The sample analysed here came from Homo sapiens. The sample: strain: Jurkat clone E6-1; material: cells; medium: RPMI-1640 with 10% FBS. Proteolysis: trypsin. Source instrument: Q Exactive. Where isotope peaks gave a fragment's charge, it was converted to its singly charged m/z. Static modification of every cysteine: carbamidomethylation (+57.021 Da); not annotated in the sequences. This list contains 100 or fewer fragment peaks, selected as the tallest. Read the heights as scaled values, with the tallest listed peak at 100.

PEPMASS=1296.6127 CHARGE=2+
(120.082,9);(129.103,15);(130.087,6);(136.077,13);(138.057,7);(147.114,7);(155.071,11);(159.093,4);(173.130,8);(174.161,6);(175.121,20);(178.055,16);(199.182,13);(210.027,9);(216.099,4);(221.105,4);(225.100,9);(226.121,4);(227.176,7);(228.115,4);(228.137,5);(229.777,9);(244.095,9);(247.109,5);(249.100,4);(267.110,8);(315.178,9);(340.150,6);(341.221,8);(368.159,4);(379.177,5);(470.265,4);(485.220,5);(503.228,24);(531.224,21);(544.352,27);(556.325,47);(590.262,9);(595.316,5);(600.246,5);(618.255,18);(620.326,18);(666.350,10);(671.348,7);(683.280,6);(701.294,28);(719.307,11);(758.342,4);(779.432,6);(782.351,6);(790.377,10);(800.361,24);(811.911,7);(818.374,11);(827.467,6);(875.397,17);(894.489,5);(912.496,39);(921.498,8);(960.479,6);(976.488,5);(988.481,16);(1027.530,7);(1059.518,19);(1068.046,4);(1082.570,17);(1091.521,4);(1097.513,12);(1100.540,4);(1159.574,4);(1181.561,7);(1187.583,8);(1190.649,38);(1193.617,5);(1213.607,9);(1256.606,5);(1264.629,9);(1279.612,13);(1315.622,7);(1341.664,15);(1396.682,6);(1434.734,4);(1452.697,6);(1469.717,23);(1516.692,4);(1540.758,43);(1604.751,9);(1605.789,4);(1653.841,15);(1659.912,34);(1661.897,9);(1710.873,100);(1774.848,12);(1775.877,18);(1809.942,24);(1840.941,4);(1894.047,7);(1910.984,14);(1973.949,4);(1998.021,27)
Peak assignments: 175.121: y1, 379.177: y3, 620.326: y5, 976.488: y8, 1091.521: y9, 1604.751: y13, 1774.848: y15, 531.224: b4, 618.255: b5, 719.307: b6, 818.374: b7, 875.397: b8, 988.481: b9, 1059.518: b10, 1187.583: b11, 1315.622: b12, 315.178: y3-CH4SO, 556.325: y5-CH4SO, 671.348: y6-CH4SO, 912.496: y8-CH4SO, 1027.530: y9-CH4SO, 1213.607: y10-CH4SO, 1341.664: y11-CH4SO, 1469.717: y12-CH4SO, 1516.692: y12-NH3, 1540.758: y13-CH4SO, 1653.841: y14-CH4SO, 1710.873: y15-CH4SO, 1809.942: y16-CH4SO, 1910.984: y17-CH4SO, 1998.021: y18-CH4SO, 247.109: b2-H2O, 600.246: b5-H2O, 701.294: b6-H2O, 800.361: b7-H2O, 503.228: a4, 590.262: a5, 790.377: a7, 960.479: a9, 1264.629: precursor-CH4SO^2, 341.221: int. VGLA, 368.159: int. TEH, 470.265: int. LDQL, 136.077: imm. Y, 159.093: imm. W
Putative peptide: YTEHSTVGLAQQWDQLDQLGM[Oxidation]R
Chance of being right: 0.99
Mods: oxidation on M21; Theoretical neutral mass: 2591.2075 Da; Precursor error: +1.3 ppm; Share of listed intensity explained: 61%; Protein match: Spectrin alpha chain, non-erythrocytic 1 (SPTAN1, Q13813); Residues: 2282-2303; Precursor neutral mass: 2591.211 Da; Order not shown by the fragments: Y1-H4, Q15-D17, Q18-L19, G20-M21